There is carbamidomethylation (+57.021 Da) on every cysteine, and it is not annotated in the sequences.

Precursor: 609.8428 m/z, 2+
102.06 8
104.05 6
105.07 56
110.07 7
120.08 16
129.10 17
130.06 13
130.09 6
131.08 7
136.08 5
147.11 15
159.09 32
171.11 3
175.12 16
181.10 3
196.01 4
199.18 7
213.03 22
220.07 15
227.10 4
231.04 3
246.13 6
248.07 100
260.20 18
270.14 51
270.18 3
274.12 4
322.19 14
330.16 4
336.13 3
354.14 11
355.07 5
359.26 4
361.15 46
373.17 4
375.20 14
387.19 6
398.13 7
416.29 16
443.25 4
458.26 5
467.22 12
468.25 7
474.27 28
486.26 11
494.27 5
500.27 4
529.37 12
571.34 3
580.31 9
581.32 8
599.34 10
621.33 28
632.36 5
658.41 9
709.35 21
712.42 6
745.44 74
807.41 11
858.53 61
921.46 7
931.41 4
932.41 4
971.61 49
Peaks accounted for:
- 102.06: imm(E)
- 129.10: y_1-H2O
- 130.09: y_1-NH3
- 147.11: y_1
- 171.11: LG internal
- 220.07: a_2
- 246.13: CL-CO internal
- 248.07: b_2
- 260.20: y_2
- 270.18: LGV internal
- 274.12: CL internal
- 330.16: ISE internal
- 359.26: y_3
- 361.15: b_3
- 387.19: SELG internal
- 416.29: y_4
- 443.25: LISE internal
- 529.37: y_5
- 658.41: y_6
- 745.44: y_7
- 858.53: y_8
- 971.61: y_9
Proposed peptides:
1. SCLISELGVIK (prob. 99%)
Mods: only the fixed ones
Elemental formula: C53H95N13O17S
Calculated mass: 1217.6690 Da
Intensity explained: 49%
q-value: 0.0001
Observed mass: 1217.671 Da

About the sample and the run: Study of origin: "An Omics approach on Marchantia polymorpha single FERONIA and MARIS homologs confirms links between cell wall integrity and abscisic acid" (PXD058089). In terms of species, the sample is from Marchantia polymorpha. Recorded for this sample: run type: fraction series; material: thallus with rhizoids; pooled conditions: Tak-1, Tak-2, Mpfer-1, Mpmri-1; extract: strong cation exchange fractionation; fraction: SCX fraction 8. Digestion protease: trypsin. Mass spectrometer: Q Exactive Plus. Fragmentation method: HCD.